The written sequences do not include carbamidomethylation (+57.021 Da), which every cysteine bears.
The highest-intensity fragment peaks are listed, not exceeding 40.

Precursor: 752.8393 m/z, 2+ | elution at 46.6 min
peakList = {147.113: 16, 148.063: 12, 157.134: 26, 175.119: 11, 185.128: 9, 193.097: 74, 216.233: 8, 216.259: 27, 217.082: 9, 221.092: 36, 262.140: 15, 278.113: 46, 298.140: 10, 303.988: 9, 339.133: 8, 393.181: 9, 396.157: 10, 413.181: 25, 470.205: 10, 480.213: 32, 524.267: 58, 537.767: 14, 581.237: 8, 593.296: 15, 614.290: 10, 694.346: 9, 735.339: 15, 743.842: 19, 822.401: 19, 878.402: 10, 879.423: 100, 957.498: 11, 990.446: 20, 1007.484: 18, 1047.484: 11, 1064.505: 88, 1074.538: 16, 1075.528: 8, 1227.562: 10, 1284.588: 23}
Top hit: GYGYGQGAGTLSMDK
ID confidence: secure
Elemental formula: C64H97N17O23S
Error: -1.6 ppm
Share of listed intensity explained: 65%
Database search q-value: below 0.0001
Protein match: Cysteine and glycine-rich protein 1 (CSRP1, Q3MHY1)
Protein positions: 70-84
Species: Bos taurus
Observed mass: 1503.664 Da
Residues whose order the peaks leave open: G1-Y2, A8-G9
Peak annotations: y1 at 147.11, y2 at 262.14, y3 at 393.18, y4 at 480.21, y5 at 593.30, y6 at 694.35, y8 at 822.40, y9 at 879.42, y10 at 1007.48, y11 at 1064.51, y12 at 1227.56, y12^2+ at 614.29, y13 at 1284.59, b2 at 221.09, b3 at 278.11, y10-NH3 at 990.45, y11-NH3 at 1047.48, a2 at 193.10, p-H2O^2+ at 743.84

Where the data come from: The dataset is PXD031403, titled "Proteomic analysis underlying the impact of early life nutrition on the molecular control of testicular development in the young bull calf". The biological source of the sample is Bos taurus. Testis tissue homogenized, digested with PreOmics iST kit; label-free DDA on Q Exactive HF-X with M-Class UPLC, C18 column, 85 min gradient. The sample: material: testes parenchyma. Proteins were proteolysed with trypsin. These are HCD spectra.